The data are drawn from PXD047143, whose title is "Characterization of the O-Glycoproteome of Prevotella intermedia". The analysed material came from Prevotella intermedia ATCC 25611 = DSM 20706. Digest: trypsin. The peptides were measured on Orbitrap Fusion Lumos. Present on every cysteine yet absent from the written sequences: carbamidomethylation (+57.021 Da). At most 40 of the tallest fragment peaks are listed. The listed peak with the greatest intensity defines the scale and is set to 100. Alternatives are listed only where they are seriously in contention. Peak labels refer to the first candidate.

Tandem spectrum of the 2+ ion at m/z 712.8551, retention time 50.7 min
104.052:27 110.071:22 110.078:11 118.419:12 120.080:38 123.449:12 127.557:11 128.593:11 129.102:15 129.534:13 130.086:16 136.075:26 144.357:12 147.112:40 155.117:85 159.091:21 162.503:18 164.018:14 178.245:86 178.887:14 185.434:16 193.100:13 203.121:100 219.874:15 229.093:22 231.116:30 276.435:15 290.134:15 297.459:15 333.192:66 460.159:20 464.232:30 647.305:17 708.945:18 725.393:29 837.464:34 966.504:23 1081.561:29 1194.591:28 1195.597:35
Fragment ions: y1 +K = 147.112, y2 +W = 333.192, y3 +M = 464.232, y6 +LFL = 837.464, y7 +E = 966.504, y9 +NN = 1194.591, b2 +VM = 231.116, y1-H2O = 129.102, y1-NH3 = 130.086, a2 = 203.121, NN internal = 229.093, immonium M = 104.052, immonium F = 120.080, immonium W = 159.091, y9 M+1 = 1195.597
Plausible peptides:
- VMNNELFLMWK - 0.99
PTMs: none | Elemental formula: C66H101N15O16S2 | Precursor error: -2.5 ppm | Share of listed intensity explained: 49% | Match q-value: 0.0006 | Order not fixed by the main ion series: V1-M2, L6-L8